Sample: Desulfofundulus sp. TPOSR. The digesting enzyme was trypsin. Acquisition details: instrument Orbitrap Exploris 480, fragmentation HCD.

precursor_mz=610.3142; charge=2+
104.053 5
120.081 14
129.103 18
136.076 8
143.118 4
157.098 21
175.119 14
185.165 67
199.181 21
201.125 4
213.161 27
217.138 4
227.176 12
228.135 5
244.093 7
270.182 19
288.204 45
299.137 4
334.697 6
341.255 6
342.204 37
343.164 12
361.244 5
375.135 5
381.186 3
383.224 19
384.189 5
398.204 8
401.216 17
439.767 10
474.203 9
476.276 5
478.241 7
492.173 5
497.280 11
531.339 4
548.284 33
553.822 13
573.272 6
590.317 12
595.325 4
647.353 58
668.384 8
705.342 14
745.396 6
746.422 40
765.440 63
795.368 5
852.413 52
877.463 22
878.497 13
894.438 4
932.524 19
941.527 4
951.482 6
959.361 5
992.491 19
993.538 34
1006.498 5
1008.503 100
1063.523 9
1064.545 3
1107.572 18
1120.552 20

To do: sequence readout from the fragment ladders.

Converting the precursor at m/z 610.3142 (2+) to neutral mass gives 1218.614 Da.

Starting from water plus a proton (19.018), the y series reads from the C-terminus:
y1 175.119: +156.101 = R
y3 401.216: +226.097 = a mass that would fit E + P
y4 548.284: +147.068 = F
y5 647.353: +99.069 = V
y6 746.422: +99.069 = V
y7 877.463: +131.041 = M
y8 992.491: +115.028 = D
y9 1063.523: +71.032 = A
y10 1120.552: +57.029 = G
Step from the last y ion to MH+: 99.07 = V

b ladder from the N-terminus, baseline proton = 1.007:
b(n) 157.098: +156.091 = a mass that would fit R, or G + V
b(n) 228.135: +71.037 = A
b(n) 343.164: +115.029 = D
b(n) 474.203: +131.039 = M
b(n) 573.272: +99.069 = V

Reading, N- to C-terminus: VGADMVVF[gap 226.097]R (unresolved stretches are given as masses).

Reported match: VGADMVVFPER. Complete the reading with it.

The gap of 226.097 is PE, calculated 226.095.
The peptide's calculated mass is 1218.607 Da.

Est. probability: 99%
Interpreted peaks:
- 104.053: immonium M
- 120.081: immonium F
- 129.103: a2
- 157.098: b2
- 175.119: y1
- 228.135: b3
- 244.093: GAD internal
- 343.164: b4
- 375.135: GADM internal
- 384.189: y3-NH3
- 401.216: y3
- 474.203: b5
- 548.284: y4
- 573.272: b6
- 647.353: y5
- 746.422: y6
- 877.463: y7
- 992.491: y8
- 1063.523: y9
- 1120.552: y10
Further peaks fit a co-eluting peptide: IVGVFDNDLTK [z=2] - b2 213.161, b3 270.182, y3 361.244, y4 476.276, y5 590.317, y6 705.342, y7 852.413, y8 951.482, y9 1008.503, y10 1107.572